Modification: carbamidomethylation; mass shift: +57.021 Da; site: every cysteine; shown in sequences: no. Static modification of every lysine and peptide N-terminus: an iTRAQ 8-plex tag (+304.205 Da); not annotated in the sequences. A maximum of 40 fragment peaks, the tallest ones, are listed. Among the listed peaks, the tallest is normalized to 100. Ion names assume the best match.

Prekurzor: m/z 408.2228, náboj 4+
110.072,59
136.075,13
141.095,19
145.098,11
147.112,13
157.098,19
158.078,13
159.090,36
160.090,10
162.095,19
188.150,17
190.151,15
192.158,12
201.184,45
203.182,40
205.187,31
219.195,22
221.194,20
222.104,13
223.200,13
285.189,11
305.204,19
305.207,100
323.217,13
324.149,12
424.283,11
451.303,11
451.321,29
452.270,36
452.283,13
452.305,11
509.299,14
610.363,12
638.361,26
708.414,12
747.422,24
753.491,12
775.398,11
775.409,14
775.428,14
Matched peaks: immonium H (110.072), immonium W (159.090), a1 (424.283), y1 (451.321), b1 (452.283), a2 (610.363), b2 (638.361), y3 (708.414), a3 (747.422), b3 (775.428)
Top hit: FWHM(+15.99)QEK (confident, 98%)
Formula: C61[13C]14H112N18[15N]2O18S
Calculated mass: 1628.8595 Da
Share of listed intensity explained: 28%
Bonds covered: 5 of 6
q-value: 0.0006
Residues whose order the peaks leave open: Q5-E6

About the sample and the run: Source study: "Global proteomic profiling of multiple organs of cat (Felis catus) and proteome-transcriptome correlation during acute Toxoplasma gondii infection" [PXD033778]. The biological material was derived from Felis catus. The sample: time: 7 days post-infection. Protease: trypsin. The spectra were recorded on TripleTOF 5600.